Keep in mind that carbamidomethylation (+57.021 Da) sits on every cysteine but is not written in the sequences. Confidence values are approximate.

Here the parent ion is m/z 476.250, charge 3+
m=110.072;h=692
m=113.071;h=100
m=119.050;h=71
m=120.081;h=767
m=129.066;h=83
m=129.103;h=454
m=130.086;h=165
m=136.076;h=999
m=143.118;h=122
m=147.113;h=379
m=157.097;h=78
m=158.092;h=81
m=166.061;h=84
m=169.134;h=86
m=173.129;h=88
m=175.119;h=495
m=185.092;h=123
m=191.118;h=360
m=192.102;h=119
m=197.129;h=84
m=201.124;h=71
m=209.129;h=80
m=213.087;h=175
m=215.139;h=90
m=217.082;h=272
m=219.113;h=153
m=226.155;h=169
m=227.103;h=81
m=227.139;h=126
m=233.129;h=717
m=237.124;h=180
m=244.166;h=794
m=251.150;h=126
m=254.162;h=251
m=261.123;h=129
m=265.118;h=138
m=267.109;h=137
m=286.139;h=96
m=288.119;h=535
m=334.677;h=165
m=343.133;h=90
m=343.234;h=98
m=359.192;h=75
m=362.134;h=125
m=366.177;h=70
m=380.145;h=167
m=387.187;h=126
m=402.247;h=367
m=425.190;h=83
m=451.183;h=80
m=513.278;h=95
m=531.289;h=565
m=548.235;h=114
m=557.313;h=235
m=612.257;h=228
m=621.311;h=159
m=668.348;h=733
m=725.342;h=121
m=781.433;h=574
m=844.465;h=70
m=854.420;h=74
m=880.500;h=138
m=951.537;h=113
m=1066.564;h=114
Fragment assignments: imm(H) 110.072, imm(Y) 136.076, y1-NH3 158.092, y1 175.119, a2 233.129, internal YT-CO 237.124, internal IH 251.150, b2 261.123, internal YT 265.118, internal HE 267.109, y5++ 334.677, internal HEV 366.177, y3 402.247, y4-H2O 513.278, y4 531.289, y5 668.348, y6 781.433, y7 880.500, y8 951.537
Peptide call: PYTNAVIHEVQR, 0.90
Mods: none; Molecular formula: C63H99N19O19; Theoretical neutral mass: 1425.7365 Da; Bonds covered: 8 of 11; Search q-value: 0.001; Precursor neutral mass: 1425.728 Da

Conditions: The sample under study is from Mus musculus. Recorded for this sample: strain: C57BL/6J; material: isolated lung alveolar type 2 cells; genotype: wild type (WT/CreERT). The peptides come from proteins digested with trypsin. Fragmentation: HCD; instrument: Q Exactive HF.